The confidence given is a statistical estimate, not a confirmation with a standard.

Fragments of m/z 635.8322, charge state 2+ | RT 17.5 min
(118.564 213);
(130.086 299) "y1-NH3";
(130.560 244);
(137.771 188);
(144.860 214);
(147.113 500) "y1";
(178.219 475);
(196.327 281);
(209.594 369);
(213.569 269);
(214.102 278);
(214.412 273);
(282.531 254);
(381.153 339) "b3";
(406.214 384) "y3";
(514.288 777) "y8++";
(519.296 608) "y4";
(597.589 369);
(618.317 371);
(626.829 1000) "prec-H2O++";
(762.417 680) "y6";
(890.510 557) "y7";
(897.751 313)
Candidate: ENHKKDLC[Carbamidomethyl]VK, 99%
Modified residues: carbamidomethylation on C8 | Elemental formula: C53H91N17O17S | Mass error: -0.1 ppm | Share of listed intensity explained: 56% | Cleavages seen: 6 of 9 | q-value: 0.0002 | Protein: DUF2147 domain-containing protein (Fjoh_3486, A5FE62) | Protein positions: 59-68 | Observed mass: 1269.650 Da | Order not fixed by the main ion series: E1-N2, K5-D6, C8-V9

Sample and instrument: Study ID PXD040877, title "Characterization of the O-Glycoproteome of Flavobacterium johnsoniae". Source organism: Flavobacterium johnsoniae UW101. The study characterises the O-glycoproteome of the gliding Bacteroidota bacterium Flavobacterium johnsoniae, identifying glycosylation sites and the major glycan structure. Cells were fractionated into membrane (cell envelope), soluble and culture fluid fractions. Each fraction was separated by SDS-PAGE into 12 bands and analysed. The sample: strain: UW101; extract: SDS-PAGE gel bands, trypsin digest. enzyme=trypsin. MS instrument: Orbitrap Fusion Lumos.